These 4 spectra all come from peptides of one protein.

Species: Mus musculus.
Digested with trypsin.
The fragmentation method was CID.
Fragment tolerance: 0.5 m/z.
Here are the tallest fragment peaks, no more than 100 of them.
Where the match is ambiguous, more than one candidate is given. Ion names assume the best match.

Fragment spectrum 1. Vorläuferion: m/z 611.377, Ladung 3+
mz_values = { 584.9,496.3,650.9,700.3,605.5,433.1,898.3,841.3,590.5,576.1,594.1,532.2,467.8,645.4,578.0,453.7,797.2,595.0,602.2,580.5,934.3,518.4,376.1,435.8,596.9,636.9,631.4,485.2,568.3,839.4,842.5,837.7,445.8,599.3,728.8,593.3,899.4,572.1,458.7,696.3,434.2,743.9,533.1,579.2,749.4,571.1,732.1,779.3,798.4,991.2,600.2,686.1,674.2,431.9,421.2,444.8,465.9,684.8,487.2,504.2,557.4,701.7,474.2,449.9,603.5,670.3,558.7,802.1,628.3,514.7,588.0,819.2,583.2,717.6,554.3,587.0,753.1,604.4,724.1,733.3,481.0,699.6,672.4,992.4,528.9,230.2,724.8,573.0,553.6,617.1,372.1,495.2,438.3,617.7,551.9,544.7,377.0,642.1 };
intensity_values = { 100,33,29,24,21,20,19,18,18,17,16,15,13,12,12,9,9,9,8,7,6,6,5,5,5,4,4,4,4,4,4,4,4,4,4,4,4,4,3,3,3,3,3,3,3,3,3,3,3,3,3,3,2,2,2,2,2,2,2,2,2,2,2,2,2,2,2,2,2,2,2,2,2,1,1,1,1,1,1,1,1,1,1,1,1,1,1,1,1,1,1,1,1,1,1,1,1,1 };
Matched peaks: 584.9 -> b10-H2O^2 | 496.3 -> b8^2 | 650.9 -> b11^2 | 700.3 -> b12^2 | 605.5 -> precursor-H2O^3 | 433.1 -> y2 | 898.3 -> y7 | 841.3 -> y6 | 594.1 -> b10^2 | 532.2 -> y3 | 467.8 -> b7^2 | 645.4 -> y4 | 797.2 -> b6 | 934.3 -> b7 | 518.4 -> y8^2 | 376.1 -> y1 | 485.2 -> b3 | 842.5 -> y6 M+1 | 728.8 -> b13^2 | 899.4 -> y7 M+1 | 696.3 -> b5 | 434.2 -> y2 M+1 | 533.1 -> y3 M+1 | 779.3 -> b6-H2O | 991.2 -> b8 | 674.2 -> y11^2 | 992.4 -> b8 M+1 | 377.0 -> y1 M+1
Peptide candidates:
1. [+229.1629]-AALPNTHGPVLVGK[+229.1629], 0.99

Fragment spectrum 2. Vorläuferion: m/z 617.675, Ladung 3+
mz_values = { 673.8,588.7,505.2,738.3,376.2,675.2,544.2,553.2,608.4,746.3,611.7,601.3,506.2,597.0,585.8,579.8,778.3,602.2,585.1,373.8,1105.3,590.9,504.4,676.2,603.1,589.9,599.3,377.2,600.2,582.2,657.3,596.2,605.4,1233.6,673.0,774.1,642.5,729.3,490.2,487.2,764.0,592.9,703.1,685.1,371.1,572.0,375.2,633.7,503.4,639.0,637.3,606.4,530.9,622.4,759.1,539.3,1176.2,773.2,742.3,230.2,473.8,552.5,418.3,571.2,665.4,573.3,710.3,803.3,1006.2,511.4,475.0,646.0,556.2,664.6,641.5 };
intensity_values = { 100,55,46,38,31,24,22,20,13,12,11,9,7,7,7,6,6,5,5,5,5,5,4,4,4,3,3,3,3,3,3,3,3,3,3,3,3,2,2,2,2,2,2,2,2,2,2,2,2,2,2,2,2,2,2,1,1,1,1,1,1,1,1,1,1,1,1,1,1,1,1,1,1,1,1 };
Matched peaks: 673.8 -> b12^2 | 588.7 -> b10^2 | 505.2 -> y2 | 738.3 -> b13^2 | 376.2 -> y1 | 675.2 -> y4 | 544.2 -> b9-H2O^2 | 553.2 -> b9^2 | 608.4 -> b11-H2O^2 | 746.3 -> y5 | 611.7 -> precursor-H2O^3 | 601.3 -> y3-NH3 | 506.2 -> y2 M+1 | 579.8 -> b10-H2O^2 | 373.8 -> y5^2 | 1105.3 -> b9 | 676.2 -> y4 M+1 | 377.2 -> y1 M+1 | 657.3 -> y4-H2O | 1233.6 -> b11 | 487.2 -> y2-H2O | 703.1 -> b5
Peptide candidates:
1. [+229.1629]-STLGDSDTVAGLEK[+229.1629], 0.99

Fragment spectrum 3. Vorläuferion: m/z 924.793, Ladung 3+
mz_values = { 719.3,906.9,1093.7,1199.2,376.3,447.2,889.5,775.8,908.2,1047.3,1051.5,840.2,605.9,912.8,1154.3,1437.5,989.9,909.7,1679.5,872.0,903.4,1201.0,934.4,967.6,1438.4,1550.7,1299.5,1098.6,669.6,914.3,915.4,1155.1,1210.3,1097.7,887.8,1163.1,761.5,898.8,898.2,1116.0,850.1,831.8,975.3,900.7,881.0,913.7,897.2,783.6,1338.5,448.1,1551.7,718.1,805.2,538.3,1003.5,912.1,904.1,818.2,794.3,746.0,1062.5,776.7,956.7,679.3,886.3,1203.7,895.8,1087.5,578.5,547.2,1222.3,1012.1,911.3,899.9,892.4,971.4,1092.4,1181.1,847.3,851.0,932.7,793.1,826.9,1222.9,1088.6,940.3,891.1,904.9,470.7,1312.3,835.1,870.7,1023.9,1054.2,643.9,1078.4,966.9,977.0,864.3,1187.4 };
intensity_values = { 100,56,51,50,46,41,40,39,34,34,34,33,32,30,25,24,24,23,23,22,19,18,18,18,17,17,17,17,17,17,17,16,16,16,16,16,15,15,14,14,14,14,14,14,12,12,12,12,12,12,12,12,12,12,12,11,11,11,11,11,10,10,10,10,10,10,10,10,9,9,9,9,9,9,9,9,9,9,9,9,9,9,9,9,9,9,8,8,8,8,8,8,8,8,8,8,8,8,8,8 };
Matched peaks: 719.3 -> b10^2 | 1093.7 -> y8 | 1199.2 -> b19^2 | 376.3 -> y1 | 447.2 -> y2 | 775.8 -> b11^2 | 908.2 -> y6 | 1047.3 -> b7 or b16^2 | 840.2 -> b12^2 | 605.9 -> b8^2 | 1437.5 -> b10 | 989.9 -> b15^2 | 1679.5 -> b12 | 934.4 -> b6 | 1438.4 -> b10 M+1 | 1550.7 -> b11 | 1210.3 -> b8 | 1338.5 -> b9 | 448.1 -> y2 M+1 | 1551.7 -> b11 M+1 | 718.1 -> y11^2 | 805.2 -> b5 | 794.3 -> y5 | 679.3 -> y4 | 547.2 -> a3 or y8^2 | 1222.3 -> y9
Peptide candidates:
1. [+229.1629]-ESETEELYQVIEGQNDTMAK[+229.1629], 0.99

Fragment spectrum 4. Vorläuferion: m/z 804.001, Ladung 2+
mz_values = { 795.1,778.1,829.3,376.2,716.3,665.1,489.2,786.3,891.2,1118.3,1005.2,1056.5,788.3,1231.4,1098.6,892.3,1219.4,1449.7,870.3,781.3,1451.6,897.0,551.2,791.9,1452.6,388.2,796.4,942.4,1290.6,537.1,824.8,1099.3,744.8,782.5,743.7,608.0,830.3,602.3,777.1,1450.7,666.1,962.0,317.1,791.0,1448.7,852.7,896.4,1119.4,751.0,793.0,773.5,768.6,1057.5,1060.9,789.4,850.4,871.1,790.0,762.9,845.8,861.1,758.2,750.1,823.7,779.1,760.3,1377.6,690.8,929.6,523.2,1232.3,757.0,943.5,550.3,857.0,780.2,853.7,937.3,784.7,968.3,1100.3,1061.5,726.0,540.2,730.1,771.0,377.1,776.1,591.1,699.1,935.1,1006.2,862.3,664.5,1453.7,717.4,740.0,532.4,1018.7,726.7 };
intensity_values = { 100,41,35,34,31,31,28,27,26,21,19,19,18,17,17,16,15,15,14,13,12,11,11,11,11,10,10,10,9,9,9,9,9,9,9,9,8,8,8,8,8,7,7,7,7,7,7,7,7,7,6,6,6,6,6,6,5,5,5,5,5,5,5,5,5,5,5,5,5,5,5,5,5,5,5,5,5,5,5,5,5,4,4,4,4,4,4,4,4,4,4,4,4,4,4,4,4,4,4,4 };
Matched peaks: 795.1 -> precursor-H2O^2 | 778.1 -> b5 | 829.3 -> y5 | 376.2 -> y1 | 716.3 -> y4 | 665.1 -> b4 | 489.2 -> y2 | 891.2 -> b6 | 1118.3 -> b8 | 1005.2 -> b7 | 1056.5 -> y7 | 1231.4 -> b9 | 892.3 -> b6 M+1 | 1219.4 -> y8 | 551.2 -> b3 | 388.2 -> b2 | 942.4 -> y6 | 1290.6 -> y9 | 830.3 -> y5 M+1 | 602.3 -> y3 | 666.1 -> b4 M+1 | 317.1 -> b1 | 1119.4 -> b8 M+1 | 1057.5 -> y7 M+1 | 779.1 -> b5 M+1 | 523.2 -> a3 | 1232.3 -> b9 M+1 | 943.5 -> y6 M+1 | 377.1 -> y1 M+1 | 699.1 -> y4-NH3 | 1006.2 -> b7 M+1 | 717.4 -> y4 M+1
Peptide candidates:
1. [+229.1629]-SAYNIINLLK[+229.1629], 0.99

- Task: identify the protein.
  Myomegalin (Pde4dip, Q80YT7).